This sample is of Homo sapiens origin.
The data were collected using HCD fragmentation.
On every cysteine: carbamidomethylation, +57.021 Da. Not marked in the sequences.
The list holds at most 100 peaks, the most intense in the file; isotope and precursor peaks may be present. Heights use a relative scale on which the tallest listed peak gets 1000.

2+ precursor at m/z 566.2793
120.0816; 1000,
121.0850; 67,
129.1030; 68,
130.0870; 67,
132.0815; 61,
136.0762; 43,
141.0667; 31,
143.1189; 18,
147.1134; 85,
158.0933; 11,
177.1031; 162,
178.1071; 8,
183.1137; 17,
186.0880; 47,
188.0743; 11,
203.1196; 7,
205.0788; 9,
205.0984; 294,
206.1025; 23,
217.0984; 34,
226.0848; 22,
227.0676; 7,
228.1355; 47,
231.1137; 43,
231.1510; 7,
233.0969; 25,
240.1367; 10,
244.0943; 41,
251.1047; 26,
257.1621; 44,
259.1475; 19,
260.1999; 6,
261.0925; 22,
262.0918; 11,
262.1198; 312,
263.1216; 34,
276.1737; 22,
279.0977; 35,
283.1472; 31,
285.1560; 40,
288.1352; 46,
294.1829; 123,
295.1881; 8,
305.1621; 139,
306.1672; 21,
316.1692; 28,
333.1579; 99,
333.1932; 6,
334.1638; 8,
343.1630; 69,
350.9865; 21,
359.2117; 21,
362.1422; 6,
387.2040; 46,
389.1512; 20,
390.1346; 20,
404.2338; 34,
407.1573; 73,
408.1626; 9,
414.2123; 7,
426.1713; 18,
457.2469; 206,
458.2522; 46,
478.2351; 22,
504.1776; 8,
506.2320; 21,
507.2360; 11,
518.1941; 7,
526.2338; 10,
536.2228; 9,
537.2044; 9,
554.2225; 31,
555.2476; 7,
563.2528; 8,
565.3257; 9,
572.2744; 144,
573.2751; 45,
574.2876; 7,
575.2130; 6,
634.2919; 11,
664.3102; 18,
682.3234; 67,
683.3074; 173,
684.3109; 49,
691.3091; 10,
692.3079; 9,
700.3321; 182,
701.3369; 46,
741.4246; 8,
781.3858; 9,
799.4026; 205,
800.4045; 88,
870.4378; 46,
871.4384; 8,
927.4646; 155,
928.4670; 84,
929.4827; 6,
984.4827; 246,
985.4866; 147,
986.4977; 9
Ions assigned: imm. F 120.0816, imm. F 13C 121.0850, y_1-H2O 129.1030, y_1-NH3 130.0870, imm. Y 136.0762, y_1 147.1134, a_2 177.1031, a_2 13C 178.1071, GGA internal 186.0880, b_2 205.0984, b_2 13C 206.1025, VQ internal 228.1355, QD internal 244.0943, DY-CO internal 251.1047, b_3 262.1198, b_3 13C 263.1216, y_2-H2O 276.1737, DY internal 279.0977, GGAV internal 285.1560, y_2 294.1829, y_2 13C 295.1881, a_4 305.1621, a_4 13C 306.1672, b_4 333.1579, b_4 13C 334.1638, VQD internal 343.1630, QDY internal 407.1573, QDY internal 13C 408.1626, b_5-H2O 414.2123, DYF internal 426.1713, y_3 457.2469, y_3 13C 458.2522, y_4-NH3 555.2476, y_4 572.2744, y_4 13C 573.2751, y_5-H2O 682.3234, y_5-NH3 683.3074, y_5-NH3 13C 684.3109, y_5 700.3321, y_5 13C 701.3369, y_6-H2O 781.3858, y_6 799.4026, y_6 13C 800.4045, y_7 870.4378, y_7 13C 871.4384, y_8 927.4646, y_8 13C 928.4670, y_9 984.4827, y_9 13C 985.4866, y_9 13C2 986.4977
Candidate: FGGAVQDYFK
Match confidence: 99%
Modifications: none | Elemental formula: C54H74N12O15 | Theoretical neutral mass: 1130.5397 Da | Error: +3.9 ppm | Bond coverage: 9 of 9 | From protein: tRNA (guanine(6)-N(2))-methyltransferase THUMP3 (THUMPD3, Q9BV44) | Measured neutral mass: 1130.544 Da | Residues whose order the peaks leave open: none